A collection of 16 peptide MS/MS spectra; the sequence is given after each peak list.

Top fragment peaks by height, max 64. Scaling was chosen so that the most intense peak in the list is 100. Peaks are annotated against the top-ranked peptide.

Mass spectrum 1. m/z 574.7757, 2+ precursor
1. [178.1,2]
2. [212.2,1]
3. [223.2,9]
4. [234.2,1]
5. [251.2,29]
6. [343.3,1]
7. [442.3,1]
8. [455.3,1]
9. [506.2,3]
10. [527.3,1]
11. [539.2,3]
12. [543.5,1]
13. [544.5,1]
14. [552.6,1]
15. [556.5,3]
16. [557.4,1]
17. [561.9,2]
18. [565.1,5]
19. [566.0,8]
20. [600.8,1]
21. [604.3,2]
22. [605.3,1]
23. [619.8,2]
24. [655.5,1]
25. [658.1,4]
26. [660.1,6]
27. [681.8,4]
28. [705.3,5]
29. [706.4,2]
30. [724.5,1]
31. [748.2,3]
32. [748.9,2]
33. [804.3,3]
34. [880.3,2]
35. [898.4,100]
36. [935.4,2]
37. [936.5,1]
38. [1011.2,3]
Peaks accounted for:
- y7, 898.4
- y8(2+), 506.2
- b2, 251.2
- a2, 223.2
- precursor-H2O(2+), 566.0
Top hit: HLPYEC[+57.0215]TTK, probability 90%

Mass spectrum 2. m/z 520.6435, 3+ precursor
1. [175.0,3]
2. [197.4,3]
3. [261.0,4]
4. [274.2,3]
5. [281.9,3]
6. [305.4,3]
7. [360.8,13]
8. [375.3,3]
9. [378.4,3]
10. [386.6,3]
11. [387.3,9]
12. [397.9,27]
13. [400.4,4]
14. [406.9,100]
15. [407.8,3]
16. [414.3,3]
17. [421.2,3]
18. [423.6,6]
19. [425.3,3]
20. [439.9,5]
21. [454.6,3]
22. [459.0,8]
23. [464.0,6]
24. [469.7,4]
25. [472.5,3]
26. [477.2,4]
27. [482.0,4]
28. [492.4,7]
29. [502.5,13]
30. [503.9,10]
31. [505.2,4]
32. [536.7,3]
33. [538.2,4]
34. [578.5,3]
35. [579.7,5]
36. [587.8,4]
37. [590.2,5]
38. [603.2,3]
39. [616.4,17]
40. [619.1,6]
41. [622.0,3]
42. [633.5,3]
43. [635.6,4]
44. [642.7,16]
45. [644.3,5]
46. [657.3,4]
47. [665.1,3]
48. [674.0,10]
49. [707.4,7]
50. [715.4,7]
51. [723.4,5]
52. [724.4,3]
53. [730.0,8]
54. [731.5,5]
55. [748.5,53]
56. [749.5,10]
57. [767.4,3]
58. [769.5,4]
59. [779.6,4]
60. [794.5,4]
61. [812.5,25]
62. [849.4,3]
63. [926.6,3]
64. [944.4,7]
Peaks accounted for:
- y1, 175.0
- y2, 274.2
- y3, 387.3
- y5, 616.4
- y7, 812.5
- y7(2+), 406.9
- y11(2+), 642.7
- b6, 748.5
- y7-H2O(2+), 397.9
- b8-H2O, 926.6
- b6 13C, 749.5
Top hit: LYKETIPVTQLVR, probability 99%

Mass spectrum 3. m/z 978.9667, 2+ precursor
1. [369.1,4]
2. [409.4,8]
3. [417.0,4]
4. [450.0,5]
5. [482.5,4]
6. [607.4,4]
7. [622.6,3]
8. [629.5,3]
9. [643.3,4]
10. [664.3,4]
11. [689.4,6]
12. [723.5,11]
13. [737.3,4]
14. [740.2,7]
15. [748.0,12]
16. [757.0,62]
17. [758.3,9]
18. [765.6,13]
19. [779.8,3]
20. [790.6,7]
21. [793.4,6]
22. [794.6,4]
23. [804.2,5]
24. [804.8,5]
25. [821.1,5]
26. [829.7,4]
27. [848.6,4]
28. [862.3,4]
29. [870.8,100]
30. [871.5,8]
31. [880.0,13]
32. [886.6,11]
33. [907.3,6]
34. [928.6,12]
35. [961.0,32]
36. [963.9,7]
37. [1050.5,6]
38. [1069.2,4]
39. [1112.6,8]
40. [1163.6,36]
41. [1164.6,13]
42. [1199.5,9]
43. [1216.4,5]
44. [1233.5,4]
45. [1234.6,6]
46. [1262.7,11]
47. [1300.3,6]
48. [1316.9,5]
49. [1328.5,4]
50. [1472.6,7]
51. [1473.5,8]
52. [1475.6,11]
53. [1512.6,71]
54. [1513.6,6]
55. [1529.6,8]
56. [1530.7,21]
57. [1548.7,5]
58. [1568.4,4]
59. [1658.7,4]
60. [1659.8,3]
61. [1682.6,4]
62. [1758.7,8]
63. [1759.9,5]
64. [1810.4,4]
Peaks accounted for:
- y3, 409.4
- y5, 622.6
- y6, 723.5
- y9, 1112.6
- y10, 1199.5
- y13, 1512.6
- y13(2+), 757.0
- b7, 758.3
- b11, 1234.6
- b14, 1548.7
- y13-H2O(2+), 748.0
- b7-H2O, 740.2
- b11-H2O, 1216.4
- b14-H2O, 1530.7
- a4, 417.0
- y15(2+) or y7, 870.8
- y13 13C, 1513.6
Top hit: ESPMPDTSELFTNVYVK, probability 99%

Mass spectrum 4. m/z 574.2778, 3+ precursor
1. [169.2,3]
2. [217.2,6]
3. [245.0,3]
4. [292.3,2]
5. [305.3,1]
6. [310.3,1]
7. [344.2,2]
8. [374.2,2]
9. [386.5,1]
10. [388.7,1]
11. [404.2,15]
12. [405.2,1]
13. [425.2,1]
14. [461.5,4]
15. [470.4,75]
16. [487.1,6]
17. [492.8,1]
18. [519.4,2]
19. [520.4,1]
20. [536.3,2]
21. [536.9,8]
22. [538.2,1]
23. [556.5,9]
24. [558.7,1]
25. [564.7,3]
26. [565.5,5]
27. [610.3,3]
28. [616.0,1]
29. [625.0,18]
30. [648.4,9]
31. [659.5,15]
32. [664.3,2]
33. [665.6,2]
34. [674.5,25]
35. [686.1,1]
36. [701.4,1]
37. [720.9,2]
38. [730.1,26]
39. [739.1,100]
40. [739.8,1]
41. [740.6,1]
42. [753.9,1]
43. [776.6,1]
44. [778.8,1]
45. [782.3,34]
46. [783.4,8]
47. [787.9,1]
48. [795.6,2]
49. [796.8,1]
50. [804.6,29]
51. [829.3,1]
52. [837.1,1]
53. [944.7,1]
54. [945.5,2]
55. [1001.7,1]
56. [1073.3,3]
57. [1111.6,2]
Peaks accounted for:
- y4, 404.2
- y6, 648.4
- y8(2+), 470.4
- y10, 1111.6
- y10(2+), 556.5
- y11(2+), 625.0
- y12(2+), 674.5
- y13(2+), 739.1
- y14(2+), 804.6
- b2, 245.0
- b5, 610.3
- b7, 782.3
- b9, 1073.3
- b11(2+), 659.5
- y13-H2O(2+), 730.1
- a2, 217.2
- y14(3+) or b9(2+), 536.9
- y4 13C, 405.2
- b7 13C, 783.4
Top hit: LMEVHGDYKEDVGTK, probability 99%

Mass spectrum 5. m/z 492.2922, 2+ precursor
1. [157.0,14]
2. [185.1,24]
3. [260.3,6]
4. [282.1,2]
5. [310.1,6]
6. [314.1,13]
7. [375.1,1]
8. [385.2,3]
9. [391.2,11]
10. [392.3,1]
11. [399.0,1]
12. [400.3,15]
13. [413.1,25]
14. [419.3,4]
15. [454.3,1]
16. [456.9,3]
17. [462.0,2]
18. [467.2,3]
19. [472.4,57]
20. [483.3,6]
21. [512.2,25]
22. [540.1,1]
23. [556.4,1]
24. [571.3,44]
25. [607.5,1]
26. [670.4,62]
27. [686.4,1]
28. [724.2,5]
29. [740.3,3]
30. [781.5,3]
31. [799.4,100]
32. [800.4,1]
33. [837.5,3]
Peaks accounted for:
- y2, 260.3
- y4, 472.4
- y5, 571.3
- y6, 670.4
- y7, 799.4
- y7(2+), 400.3
- y8(2+), 456.9
- b2, 185.1
- b3, 314.1
- b4, 413.1
- b5, 512.2
- b7, 724.2
- b8, 837.5
- y7-H2O, 781.5
- y7-H2O(2+), 391.2
- a2, 157.0
- a4, 385.2
- precursor-H2O(2+), 483.3
- y7 13C, 800.4
Top hit: AIEVVPDLK, probability 99%

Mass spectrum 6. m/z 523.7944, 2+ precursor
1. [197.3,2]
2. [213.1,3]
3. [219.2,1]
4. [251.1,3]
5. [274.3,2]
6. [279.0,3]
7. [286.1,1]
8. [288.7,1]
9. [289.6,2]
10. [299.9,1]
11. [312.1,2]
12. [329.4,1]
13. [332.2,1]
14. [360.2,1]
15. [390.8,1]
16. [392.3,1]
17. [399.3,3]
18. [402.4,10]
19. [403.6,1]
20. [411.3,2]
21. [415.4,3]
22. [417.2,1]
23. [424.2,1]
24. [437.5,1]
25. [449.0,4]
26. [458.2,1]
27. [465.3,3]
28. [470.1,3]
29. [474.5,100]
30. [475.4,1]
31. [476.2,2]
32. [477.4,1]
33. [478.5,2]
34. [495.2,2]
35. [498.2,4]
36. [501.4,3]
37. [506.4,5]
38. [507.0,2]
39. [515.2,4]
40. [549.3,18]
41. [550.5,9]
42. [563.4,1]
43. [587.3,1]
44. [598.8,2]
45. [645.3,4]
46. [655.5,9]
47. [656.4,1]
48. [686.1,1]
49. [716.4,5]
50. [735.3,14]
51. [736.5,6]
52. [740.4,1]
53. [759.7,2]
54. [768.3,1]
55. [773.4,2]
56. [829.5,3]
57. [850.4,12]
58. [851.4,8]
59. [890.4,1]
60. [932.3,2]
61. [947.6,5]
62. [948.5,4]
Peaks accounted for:
- y3, 402.4
- y4, 501.4
- y6, 655.5
- b2, 279.0
- b4, 449.0
- b6, 645.3
- y3 13C, 403.6
- y6 13C, 656.4
Top hit: MFLGPVNLR, probability 90%

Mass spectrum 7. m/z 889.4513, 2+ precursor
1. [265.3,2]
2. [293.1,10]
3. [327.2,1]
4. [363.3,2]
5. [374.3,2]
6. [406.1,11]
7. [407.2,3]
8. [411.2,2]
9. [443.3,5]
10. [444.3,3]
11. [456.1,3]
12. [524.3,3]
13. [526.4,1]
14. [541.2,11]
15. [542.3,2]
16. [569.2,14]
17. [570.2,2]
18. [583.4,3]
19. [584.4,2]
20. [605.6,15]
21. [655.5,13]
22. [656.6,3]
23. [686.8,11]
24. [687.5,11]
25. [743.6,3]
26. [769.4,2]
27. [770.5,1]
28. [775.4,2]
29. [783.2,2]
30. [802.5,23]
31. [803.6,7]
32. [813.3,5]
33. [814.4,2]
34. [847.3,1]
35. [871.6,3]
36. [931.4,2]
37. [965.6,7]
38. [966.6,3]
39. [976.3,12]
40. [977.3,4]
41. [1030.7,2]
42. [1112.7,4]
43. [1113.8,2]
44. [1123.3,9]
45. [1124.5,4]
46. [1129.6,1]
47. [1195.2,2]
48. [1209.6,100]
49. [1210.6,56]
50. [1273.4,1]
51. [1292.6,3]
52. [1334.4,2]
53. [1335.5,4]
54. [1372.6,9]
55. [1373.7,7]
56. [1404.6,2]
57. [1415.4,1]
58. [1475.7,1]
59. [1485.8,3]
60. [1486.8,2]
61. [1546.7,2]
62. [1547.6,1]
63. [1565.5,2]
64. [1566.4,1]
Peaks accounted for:
- y7, 655.5
- y8, 802.5
- y9, 965.6
- y10, 1112.7
- y11, 1209.6
- y11(2+), 605.6
- y12, 1372.6
- y12(2+), 686.8
- y13, 1485.8
- y13(2+), 743.6
- b2, 293.1
- b3, 406.1
- b4, 569.2
- b6, 813.3
- b7, 976.3
- b8, 1123.3
- b12, 1475.7
- b13, 1546.7
- a2, 265.3
- a4 or y6-NH3, 541.2
- b3 13C, 407.2
- b4 13C, 570.2
- y7 13C, 656.6
- y8 13C, 803.6
- b6 13C, 814.4
- y9 13C, 966.6
- b7 13C, 977.3
- y10 13C, 1113.8
- b8 13C, 1124.5
- y11 13C, 1210.6
- y12 13C, 1373.7
- y13 13C, 1486.8
- b13 13C, 1547.6
Top hit: YEIYPFYFPLAAAGR, probability 99%

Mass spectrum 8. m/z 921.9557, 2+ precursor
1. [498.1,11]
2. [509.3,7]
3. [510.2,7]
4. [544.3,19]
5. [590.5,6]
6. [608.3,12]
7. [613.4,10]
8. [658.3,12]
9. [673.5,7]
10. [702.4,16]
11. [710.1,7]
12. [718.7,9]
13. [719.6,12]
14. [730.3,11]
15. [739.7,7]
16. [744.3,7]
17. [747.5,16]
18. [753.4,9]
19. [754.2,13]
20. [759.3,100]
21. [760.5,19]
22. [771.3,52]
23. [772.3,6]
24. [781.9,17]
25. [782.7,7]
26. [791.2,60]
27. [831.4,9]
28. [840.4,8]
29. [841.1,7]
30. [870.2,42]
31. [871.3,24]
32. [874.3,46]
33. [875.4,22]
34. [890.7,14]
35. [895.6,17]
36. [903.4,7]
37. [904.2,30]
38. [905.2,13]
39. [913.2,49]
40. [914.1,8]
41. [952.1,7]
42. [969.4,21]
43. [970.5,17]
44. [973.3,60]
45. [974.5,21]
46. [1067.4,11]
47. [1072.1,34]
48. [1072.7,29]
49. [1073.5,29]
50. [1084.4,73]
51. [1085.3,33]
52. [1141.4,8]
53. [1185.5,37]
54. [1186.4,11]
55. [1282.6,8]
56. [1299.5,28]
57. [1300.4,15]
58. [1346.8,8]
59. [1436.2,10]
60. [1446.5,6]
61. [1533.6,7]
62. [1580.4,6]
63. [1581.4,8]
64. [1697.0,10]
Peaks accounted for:
- y4, 498.1
- y6, 702.4
- y7, 759.3
- y8, 874.3
- y9, 973.3
- y10, 1072.1
- y11, 1185.5
- y12, 1299.5
- y13(2+), 718.7
- y14(2+), 747.5
- y15(2+), 791.2
- y16(2+), 840.4
- b5, 544.3
- b6, 658.3
- b7, 771.3
- b8, 870.2
- b9, 969.4
- b10, 1084.4
- b11, 1141.4
- b13(2+), 673.5
- b14, 1446.5
- b15, 1533.6
- y12-NH3, 1282.6
- y15-H2O(2+), 781.9
- y16-H2O(2+), 831.4
- b7-H2O, 753.4
- b7-NH3, 754.2
- b10-NH3, 1067.4
- precursor-H2O(2+), 913.2
- y7 13C, 760.5
- b7 13C, 772.3
- b8 13C, 871.3
- y8 13C, 875.4
- y9 13C, 974.5
- b10 13C, 1085.3
- y11 13C, 1186.4
- y12 13C, 1300.4
Top hit: YVSGHNLVVDGGFTSYK, probability 99%

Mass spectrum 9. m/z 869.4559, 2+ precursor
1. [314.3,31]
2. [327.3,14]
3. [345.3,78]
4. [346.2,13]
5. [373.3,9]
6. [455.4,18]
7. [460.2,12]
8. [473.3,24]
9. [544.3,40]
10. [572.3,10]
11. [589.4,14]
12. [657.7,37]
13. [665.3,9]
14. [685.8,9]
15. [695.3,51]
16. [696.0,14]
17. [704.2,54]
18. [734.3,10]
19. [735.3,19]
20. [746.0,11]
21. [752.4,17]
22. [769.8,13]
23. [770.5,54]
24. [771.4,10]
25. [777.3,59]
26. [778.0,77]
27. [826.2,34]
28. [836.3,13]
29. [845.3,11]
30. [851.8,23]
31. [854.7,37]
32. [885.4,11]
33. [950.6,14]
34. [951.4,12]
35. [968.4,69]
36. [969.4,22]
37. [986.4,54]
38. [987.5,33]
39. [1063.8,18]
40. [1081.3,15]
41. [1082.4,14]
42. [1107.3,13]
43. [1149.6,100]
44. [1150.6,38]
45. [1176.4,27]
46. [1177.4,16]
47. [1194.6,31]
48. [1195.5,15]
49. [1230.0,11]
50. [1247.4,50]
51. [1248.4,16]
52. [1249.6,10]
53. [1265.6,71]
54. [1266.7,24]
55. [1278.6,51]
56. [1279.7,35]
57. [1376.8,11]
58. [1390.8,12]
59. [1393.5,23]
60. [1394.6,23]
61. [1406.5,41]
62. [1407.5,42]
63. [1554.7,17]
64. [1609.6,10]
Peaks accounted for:
- y3, 345.3
- y4, 473.3
- y5, 544.3
- y7, 770.5
- y8, 885.4
- y9, 986.4
- y10, 1149.6
- y11, 1278.6
- y12(2+), 704.2
- y13(2+), 777.3
- y14(2+), 826.2
- b4, 460.2
- b6, 752.4
- b8, 968.4
- b9, 1081.3
- b10, 1194.6
- b11, 1265.6
- b12, 1393.5
- b13(2+), 746.0
- b5-NH3, 572.3
- b6-H2O, 734.3
- b6-NH3, 735.3
- b7-NH3, 836.3
- b10-H2O, 1176.4
- y7 13C, 771.4
- b8 13C, 969.4
- y9 13C, 987.5
- y10 13C, 1150.6
- b10-H2O 13C, 1177.4
- b10 13C, 1195.5
- b11 13C, 1266.7
- y11 13C, 1279.7
- b12 13C, 1394.6
Top hit: SPFQEYTDLLAKPTK, probability 99%

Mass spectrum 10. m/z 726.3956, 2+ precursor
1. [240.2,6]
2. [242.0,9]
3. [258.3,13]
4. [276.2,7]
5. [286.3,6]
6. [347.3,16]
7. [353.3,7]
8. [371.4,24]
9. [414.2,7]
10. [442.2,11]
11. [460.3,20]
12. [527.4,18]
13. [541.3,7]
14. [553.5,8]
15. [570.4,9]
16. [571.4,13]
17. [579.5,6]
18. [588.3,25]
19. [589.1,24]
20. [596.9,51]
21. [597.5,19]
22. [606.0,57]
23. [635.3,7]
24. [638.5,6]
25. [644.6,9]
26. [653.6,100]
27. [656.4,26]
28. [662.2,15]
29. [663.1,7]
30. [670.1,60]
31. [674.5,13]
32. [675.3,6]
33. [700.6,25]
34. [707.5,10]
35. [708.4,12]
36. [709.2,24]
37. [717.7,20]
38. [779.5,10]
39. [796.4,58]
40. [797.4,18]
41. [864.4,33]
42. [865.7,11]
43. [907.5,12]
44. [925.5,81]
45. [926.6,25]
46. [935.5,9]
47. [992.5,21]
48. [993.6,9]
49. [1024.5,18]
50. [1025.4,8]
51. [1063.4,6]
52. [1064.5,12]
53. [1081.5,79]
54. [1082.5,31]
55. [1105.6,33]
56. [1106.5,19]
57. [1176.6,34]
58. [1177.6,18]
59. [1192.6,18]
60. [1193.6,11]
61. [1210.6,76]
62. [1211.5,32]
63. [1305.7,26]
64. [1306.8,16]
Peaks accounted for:
- y2, 276.2
- y3, 347.3
- y4, 460.3
- y5, 588.3
- y7, 796.4
- y8, 925.5
- y9, 1024.5
- y10, 1081.5
- y10(2+), 541.3
- y11, 1210.6
- y11(2+), 606.0
- y12(2+), 670.1
- b2, 242.0
- b5, 527.4
- b6, 656.4
- b8, 864.4
- b9, 992.5
- b10, 1105.6
- b10(2+), 553.5
- b11, 1176.6
- b12, 1305.7
- b12(2+), 653.6
- y4-H2O, 442.2
- y5-H2O, 570.4
- y5-NH3, 571.4
- y8-H2O, 907.5
- y10-H2O, 1063.4
- y11-H2O, 1192.6
- b3-H2O, 353.3
- b6-H2O, 638.5
- precursor-H2O(2+), 717.7
- y7 13C, 797.4
- y8 13C, 926.6
- b9 13C, 993.6
- y9 13C, 1025.4
- y10 13C, 1082.5
- b10 13C, 1106.5
- b11 13C, 1177.6
- y11 13C, 1211.5
- b12 13C, 1306.8
Top hit: LKEGVEAHQLAEK, probability 99%

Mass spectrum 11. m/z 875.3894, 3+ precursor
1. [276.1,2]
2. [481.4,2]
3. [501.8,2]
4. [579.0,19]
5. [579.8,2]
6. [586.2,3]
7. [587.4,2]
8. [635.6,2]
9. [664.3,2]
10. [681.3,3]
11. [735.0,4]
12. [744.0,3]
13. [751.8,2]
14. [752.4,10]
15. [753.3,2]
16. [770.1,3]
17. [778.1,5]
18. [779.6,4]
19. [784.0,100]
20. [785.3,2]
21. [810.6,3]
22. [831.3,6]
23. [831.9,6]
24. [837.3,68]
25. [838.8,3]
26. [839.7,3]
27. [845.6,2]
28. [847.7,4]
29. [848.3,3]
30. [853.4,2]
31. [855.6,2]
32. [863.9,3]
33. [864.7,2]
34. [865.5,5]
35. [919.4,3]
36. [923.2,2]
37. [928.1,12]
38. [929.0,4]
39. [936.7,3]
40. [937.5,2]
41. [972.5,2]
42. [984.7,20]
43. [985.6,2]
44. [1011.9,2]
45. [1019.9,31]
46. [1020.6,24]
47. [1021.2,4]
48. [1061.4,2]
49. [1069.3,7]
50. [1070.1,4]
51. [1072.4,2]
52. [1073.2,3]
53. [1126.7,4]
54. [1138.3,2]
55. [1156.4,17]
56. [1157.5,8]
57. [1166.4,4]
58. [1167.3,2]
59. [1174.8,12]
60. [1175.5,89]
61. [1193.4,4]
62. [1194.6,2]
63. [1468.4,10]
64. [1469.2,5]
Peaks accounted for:
- y6, 681.3
- y8, 865.5
- y9(2+), 501.8
- y11, 1156.4
- y11(2+), 579.0
- y14(2+), 744.0
- y15(2+), 779.6
- y18(2+), 984.7
- y19(2+), 1019.9
- y20(2+), 1069.3
- y21(2+), 1126.7
- y22(2+), 1175.5
- y23(3+), 837.3
- b2, 276.1
- b5, 586.2
- b13, 1468.4
- b18(2+), 972.5
- b20(2+), 1072.4
- y7 or b7-H2O, 752.4
- y17(2+) or b17-H2O(2+), 928.1
- b5 13C, 587.4
- y11 13C, 1157.5
- b13 13C, 1469.2
Top hit: DC[+57.0215]PNVALC[+57.0215]HAC[+57.0215]GLPGHIAAEC[+57.0215]SSK, probability 99%

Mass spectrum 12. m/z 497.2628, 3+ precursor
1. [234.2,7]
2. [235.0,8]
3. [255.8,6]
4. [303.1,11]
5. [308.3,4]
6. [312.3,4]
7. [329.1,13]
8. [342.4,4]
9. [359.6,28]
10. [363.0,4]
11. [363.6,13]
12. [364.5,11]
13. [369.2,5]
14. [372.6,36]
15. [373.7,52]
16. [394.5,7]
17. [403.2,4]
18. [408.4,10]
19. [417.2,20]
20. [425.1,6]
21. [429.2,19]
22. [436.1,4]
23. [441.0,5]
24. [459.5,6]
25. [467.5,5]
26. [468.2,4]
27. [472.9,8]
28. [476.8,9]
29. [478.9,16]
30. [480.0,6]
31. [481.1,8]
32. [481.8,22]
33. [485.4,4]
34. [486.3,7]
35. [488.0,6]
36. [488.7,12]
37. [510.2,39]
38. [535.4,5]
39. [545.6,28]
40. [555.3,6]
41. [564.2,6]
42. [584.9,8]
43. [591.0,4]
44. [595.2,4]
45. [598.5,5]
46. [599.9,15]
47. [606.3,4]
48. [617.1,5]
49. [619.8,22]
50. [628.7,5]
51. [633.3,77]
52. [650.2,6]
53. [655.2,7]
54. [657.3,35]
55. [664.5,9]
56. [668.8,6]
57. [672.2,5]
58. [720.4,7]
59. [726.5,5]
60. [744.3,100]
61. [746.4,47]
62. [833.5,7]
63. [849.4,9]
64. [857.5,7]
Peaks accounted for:
- y2, 234.2
- y4, 510.2
- y5, 657.3
- y5(2+), 329.1
- y6, 744.3
- y6(2+), 372.6
- y7, 857.5
- y7(2+), 429.2
- b4, 486.3
- b5, 633.3
- b6, 746.4
- b6(2+), 373.7
- b7, 833.5
- b7(2+), 417.2
- b9(2+), 564.2
- b7-H2O(2+), 408.4
- b8-H2O(2+), 481.8
- b10-H2O(2+), 619.8
Top hit: VRETFISFFESK, probability 99%

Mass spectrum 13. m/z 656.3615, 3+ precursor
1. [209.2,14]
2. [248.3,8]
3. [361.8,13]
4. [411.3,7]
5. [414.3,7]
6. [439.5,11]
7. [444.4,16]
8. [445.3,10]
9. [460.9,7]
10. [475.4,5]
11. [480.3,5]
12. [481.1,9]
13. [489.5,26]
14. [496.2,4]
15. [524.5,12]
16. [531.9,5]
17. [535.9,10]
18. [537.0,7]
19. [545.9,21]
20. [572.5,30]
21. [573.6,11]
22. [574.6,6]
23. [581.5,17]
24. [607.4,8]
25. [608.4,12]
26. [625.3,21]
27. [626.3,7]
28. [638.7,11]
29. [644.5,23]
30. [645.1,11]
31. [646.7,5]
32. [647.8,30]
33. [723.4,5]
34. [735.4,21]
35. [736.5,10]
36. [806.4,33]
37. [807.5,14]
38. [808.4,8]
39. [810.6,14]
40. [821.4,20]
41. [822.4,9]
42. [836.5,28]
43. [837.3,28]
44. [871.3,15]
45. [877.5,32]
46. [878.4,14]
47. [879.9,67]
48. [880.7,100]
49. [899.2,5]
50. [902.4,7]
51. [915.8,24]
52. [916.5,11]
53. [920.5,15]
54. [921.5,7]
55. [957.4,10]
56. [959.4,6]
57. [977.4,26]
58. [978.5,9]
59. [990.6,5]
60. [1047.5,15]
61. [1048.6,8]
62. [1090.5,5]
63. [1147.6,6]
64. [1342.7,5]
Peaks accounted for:
- y4, 444.4
- y5, 572.5
- y6, 735.4
- y7, 806.4
- y8, 877.5
- y8(2+), 439.5
- y9, 990.6
- y10, 1047.5
- y10(2+), 524.5
- y13, 1342.7
- y17(2+), 836.5
- y18(2+), 879.9
- y19(2+), 915.8
- b2, 209.2
- b7, 625.3
- b8(2+), 361.8
- b9, 821.4
- b9(2+), 411.3
- b10, 920.5
- b10(2+), 460.9
- b11, 977.4
- b11(2+), 489.5
- b12, 1090.5
- b12(2+), 545.9
- b13(2+), 581.5
- b7-H2O, 607.4
- b11-H2O, 959.4
- b11-H2O(2+), 480.3
- y5 13C, 573.6
- b7 13C, 626.3
- y6 13C, 736.5
- y7 13C, 807.5
- b9 13C, 822.4
- y8 13C, 878.4
- b10 13C, 921.5
- b11 13C, 978.5
- y10 13C, 1048.6
Top hit: HASGSNAPVVGIAAYKPLSK, probability 99%

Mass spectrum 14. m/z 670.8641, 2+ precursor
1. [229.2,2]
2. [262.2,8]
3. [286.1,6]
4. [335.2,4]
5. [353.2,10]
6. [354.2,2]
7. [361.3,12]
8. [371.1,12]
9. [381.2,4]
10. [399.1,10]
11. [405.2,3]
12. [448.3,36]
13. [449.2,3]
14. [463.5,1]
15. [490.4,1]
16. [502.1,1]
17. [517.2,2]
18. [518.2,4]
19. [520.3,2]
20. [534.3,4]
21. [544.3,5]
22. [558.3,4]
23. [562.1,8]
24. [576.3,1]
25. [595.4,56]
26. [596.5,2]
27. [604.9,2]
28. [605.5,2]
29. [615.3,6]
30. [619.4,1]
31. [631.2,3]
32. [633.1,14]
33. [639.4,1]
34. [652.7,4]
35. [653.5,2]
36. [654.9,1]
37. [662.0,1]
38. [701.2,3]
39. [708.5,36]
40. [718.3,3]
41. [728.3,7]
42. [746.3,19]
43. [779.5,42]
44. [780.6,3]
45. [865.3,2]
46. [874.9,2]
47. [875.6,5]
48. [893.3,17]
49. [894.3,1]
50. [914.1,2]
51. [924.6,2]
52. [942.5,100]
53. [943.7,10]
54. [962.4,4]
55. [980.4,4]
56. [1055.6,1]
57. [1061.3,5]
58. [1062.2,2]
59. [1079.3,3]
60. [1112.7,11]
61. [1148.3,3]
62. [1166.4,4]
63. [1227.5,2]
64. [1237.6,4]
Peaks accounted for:
- y2, 262.2
- y3, 361.3
- y4, 448.3
- y5, 595.4
- y6, 708.5
- y7, 779.5
- y8, 942.5
- y10, 1112.7
- b3, 286.1
- b4, 399.1
- b6, 633.1
- b7, 746.3
- b8, 893.3
- b9, 980.4
- y8-H2O, 924.6
- b4-H2O, 381.2
- b5-H2O, 544.3
- b6-H2O, 615.3
- b7-H2O, 728.3
- b8-H2O, 875.6
- b9-H2O, 962.4
- a4, 371.1
- a5, 534.3
- y4 13C, 449.2
- y5 13C, 596.5
- y7 13C, 780.6
- b8 13C, 894.3
- y8 13C, 943.7
Top hit: LDGIYALFSVSR, probability 99%

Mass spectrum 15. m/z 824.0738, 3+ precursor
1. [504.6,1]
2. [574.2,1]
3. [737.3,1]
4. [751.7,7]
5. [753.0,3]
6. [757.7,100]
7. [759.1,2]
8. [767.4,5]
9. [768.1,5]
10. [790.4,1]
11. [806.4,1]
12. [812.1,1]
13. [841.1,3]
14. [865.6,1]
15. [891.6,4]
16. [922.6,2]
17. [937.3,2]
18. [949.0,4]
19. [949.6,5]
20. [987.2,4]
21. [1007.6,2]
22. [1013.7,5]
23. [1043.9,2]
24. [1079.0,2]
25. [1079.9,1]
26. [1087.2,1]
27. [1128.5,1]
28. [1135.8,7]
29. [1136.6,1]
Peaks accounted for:
- y15(2+), 767.4
- y16(2+), 841.1
- y17(2+), 891.6
- y18(2+), 949.0
- y19(2+), 1013.7
- y21(2+), 1135.8
- y21(3+), 757.7
- b8, 937.3
Top hit: AEPFEDTFPQMGLPIAASGQVHK, probability 90%

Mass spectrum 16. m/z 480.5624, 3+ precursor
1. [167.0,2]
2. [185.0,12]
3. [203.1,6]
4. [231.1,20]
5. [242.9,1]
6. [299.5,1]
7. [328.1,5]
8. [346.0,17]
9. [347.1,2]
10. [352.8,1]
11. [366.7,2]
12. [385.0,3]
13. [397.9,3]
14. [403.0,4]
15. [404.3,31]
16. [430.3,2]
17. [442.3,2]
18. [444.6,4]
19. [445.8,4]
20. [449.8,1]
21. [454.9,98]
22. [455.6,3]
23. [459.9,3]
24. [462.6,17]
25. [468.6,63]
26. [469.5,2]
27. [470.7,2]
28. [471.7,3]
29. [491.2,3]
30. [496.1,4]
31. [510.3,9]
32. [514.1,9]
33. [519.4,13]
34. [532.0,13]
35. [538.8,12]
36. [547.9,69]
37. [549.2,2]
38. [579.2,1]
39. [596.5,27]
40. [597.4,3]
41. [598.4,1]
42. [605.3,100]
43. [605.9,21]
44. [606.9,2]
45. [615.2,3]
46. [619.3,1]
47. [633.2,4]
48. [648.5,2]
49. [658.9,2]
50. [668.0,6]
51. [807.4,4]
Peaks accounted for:
- y7, 807.4
- y7(2+), 404.3
- y8(2+), 454.9
- y9(2+), 519.4
- y10(2+), 547.9
- y11(2+), 605.3
- b2, 231.1
- b3, 346.0
- b4, 403.0
- b5, 532.0
- b6, 633.2
- y8-H2O(2+), 445.8
- y9-H2O(2+), 510.3
- y11-H2O(2+), 596.5
- b3-H2O, 328.1
- b4-H2O, 385.0
- b5-H2O, 514.1
- b6-H2O, 615.2
Top hit: DDDGETPLIHATR, probability 99%

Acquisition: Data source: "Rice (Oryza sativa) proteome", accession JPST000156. Source organism: Oryza sativa. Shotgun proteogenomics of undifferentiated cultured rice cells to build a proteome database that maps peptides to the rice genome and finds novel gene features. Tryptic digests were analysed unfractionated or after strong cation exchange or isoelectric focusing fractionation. The protease used was trypsin. Analysis was carried out on LTQ Orbitrap. Low-resolution MS/MS; allow 0.5 m/z on fragment masses.